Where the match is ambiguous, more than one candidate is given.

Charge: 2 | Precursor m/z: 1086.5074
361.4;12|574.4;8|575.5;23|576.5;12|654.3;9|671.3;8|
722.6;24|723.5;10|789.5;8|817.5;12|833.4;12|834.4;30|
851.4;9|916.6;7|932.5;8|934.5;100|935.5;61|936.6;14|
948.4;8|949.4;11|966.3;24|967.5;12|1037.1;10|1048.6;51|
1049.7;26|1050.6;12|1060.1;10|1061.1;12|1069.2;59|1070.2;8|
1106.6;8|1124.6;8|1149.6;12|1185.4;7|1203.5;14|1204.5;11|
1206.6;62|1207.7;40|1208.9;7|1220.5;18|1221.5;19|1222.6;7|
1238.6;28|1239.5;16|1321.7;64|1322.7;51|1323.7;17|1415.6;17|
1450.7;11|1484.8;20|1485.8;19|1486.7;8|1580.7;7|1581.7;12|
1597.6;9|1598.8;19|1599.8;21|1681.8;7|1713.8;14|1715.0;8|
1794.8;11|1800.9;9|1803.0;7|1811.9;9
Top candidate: VGNTSDNYDGTNPDFTITLK - near certain
Mods: none
Chemical formula: C93H142N24O36
Calculated mass: 2171.0019 Da
Error: -0.7 ppm
Matched intensity: 78%
Bond coverage: 13 of 19
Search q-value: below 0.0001
Order taken from the database: G2-T4, P13-D14, T16-I17, T18-K20
Identified fragments: 361.4 = y3, 575.5 = y5 or y10²⁺, 671.3 = b7-NH3, 722.6 = y6, 723.5 = y6+i, 833.4 = b8-H2O, 834.4 = b8-NH3, 851.4 = b8, 916.6 = y8-H2O, 934.5 = y8, 935.5 = y8+i, 948.4 = b9-H2O, 949.4 = b9-NH3, 966.3 = b9, 967.5 = b9+i, 1037.1 = y19²⁺, 1048.6 = y9, 1049.7 = y9+i, 1106.6 = b11-H2O, 1124.6 = b11, 1149.6 = y10, 1206.6 = y11, 1207.7 = y11+i, 1220.5 = b12-H2O, 1221.5 = b12-NH3, 1222.6 = b12-NH3+i, 1238.6 = b12, 1239.5 = b12+i, 1321.7 = y12, 1322.7 = y12+i, 1450.7 = b14, 1484.8 = y13, 1485.8 = y13+i, 1581.7 = y14-NH3, 1597.6 = b15, 1598.8 = y14, 1599.8 = y14+i, 1681.8 = b16-NH3, 1713.8 = y15, 1715.0 = y15+i, 1794.8 = b17-NH3, 1800.9 = y16, 1811.9 = b17

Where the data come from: Species listed for the study: Bathymodiolus thermophilus and Bathymodiolus azoricus. Sample details: material: gill tissue. Digested with trypsin. MS2 resolution: low (0.5 m/z tolerance).